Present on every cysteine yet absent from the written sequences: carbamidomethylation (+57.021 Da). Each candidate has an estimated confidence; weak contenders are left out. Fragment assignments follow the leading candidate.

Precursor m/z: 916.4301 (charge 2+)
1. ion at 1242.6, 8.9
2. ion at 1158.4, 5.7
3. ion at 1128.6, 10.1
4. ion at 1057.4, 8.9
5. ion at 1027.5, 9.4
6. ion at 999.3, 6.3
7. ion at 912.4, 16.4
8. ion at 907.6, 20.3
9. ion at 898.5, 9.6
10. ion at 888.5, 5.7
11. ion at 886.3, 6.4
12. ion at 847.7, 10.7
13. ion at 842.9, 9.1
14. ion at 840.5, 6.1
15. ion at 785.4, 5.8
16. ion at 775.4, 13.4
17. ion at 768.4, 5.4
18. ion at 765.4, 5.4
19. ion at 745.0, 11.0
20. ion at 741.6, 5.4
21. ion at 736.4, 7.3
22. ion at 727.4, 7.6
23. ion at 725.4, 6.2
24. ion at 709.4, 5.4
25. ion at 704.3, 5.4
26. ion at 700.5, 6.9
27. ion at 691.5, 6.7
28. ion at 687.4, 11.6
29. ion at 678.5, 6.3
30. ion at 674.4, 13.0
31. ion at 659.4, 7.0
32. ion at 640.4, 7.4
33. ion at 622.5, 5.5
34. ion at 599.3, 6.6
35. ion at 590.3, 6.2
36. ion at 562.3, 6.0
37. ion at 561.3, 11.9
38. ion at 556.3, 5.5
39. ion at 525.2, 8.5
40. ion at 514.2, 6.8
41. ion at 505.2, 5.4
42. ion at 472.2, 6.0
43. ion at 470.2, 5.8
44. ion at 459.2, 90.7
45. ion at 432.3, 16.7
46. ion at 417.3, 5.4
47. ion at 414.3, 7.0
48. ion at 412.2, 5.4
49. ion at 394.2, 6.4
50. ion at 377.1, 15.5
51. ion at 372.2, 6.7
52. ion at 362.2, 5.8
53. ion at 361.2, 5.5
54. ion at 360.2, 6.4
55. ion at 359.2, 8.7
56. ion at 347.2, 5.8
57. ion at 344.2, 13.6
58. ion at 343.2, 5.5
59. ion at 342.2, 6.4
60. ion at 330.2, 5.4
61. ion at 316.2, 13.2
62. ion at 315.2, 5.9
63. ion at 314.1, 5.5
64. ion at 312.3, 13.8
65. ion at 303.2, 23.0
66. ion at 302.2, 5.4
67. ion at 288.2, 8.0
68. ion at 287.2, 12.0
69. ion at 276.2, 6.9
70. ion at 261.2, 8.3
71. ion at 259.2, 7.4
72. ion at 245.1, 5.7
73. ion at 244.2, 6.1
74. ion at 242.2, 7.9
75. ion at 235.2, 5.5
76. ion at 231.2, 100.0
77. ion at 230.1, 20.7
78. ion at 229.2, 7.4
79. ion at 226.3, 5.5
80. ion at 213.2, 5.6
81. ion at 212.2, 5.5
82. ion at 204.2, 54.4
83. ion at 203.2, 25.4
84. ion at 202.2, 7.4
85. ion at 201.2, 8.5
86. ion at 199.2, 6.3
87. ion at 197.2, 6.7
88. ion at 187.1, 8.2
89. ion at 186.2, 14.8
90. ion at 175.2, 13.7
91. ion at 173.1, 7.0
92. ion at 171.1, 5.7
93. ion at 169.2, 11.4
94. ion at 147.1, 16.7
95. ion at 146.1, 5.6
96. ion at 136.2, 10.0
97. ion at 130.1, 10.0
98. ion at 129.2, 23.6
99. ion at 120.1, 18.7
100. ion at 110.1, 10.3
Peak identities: 147.1 [y1 +K] | 204.2 [y2 +G] | 303.2 [y3 +V] | 432.3 [y4 +E] | 561.3 [y5 +E] | 674.4 [y6 +L] | 775.4 [y7 +T] | 912.4 [y8 +H] | 1027.5 [y9 +D] | 514.2 [y9 2+] | 1128.6 [y10 +T] | 1242.6 [y11 +N] | 687.4 [y12 2+ +M] | 745.0 [y13 2+ +D] | 231.2 [b2 +[Delta:H(2)C(2)]-FG] | 344.2 [b3 +I] | 459.2 [b4 +D] | 590.3 [b5 +M] | 704.3 [b6 +N] | 1057.4 [b9 +TDH] | 1158.4 [b10 +T] | 129.2 [y1-H2O] | 186.2 [y2-H2O] | 414.3 [y4-H2O] | 213.2 [b2-H2O] | 146.1 [a1] | 203.2 [a2] | 316.2 [a3] | 907.6 [precursor-H2O 2+] | 110.1 [imm H] | 120.1 [imm F]
Best match: [Delta:H(2)C(2)]-FGIDMNTDHTLEEVGK (prob. 85%)
PTMs: an acetaldehyde adduct on the N-terminus
Cleavages seen: 14 of 15
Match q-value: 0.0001
Order not fixed by the main ion series: F1-G2

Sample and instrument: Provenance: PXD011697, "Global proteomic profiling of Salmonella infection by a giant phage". Conditions of this sample: organism: Salmonella enterica serovar Typhimurium; material: cells; medium: M9CA medium with glucose. Cleaved with trypsin. What were the spectra measured on? Orbitrap Fusion Lumos. MS2 resolution: low (0.5 m/z tolerance).